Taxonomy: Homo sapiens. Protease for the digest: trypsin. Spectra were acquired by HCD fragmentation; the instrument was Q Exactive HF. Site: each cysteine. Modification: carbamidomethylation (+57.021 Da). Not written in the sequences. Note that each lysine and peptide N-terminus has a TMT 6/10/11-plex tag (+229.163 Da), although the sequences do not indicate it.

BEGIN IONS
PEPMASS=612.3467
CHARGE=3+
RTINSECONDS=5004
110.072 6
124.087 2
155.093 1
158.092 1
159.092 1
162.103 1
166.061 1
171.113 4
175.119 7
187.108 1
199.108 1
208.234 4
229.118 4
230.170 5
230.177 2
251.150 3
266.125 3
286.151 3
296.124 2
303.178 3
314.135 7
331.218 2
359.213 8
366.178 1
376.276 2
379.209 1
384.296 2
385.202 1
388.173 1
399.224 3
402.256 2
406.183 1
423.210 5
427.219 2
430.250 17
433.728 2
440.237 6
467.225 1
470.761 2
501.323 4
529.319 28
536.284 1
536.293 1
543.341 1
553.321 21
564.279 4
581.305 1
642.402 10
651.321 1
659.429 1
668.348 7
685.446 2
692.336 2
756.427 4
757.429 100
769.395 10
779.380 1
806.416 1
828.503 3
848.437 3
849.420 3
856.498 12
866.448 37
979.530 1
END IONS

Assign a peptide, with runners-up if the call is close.
EAVLDVIPTDIHQR
Reliability: near certain
Other candidates: none close

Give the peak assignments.
110.072 -> imm H | 158.092 -> y1-17 | 171.113 -> internal AV | 175.119 -> y1 | 199.108 -> internal PT | 229.118 -> internal LD | 230.170 -> whole tag | 251.150 -> internal IH | 266.125 -> internal HQ | 286.151 -> y2-17 | 296.124 -> internal PTD-18 | 303.178 -> y2 | 314.135 -> internal PTD | 331.218 -> a1 | 359.213 -> b1 | 366.178 -> internal DIH | 379.209 -> internal IHQ | 385.202 -> y6^2 | 399.224 -> internal AVLD | 402.256 -> a2 | 423.210 -> y3-17 | 427.219 -> internal IPTD | 430.250 -> b2 | 433.728 -> y7^2 | 440.237 -> y3 | 467.225 -> internal TDIH | 501.323 -> a3 | 529.319 -> b3 | 536.293 -> y4-17 | 553.321 -> y4 | 564.279 -> internal PTDIH | 642.402 -> b4 | 651.321 -> y5-17 | 668.348 -> y5 | 692.336 -> internal PTDIHQ | 757.429 -> b5 | 769.395 -> y6 | 828.503 -> a6 | 848.437 -> y7-18 | 849.420 -> y7-17 | 856.498 -> b6 | 866.448 -> y7 | 979.530 -> y8

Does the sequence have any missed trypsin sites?
No, none.

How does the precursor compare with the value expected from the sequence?
Referenced to the computed m/z of 612.3457, the error is +1.7 ppm.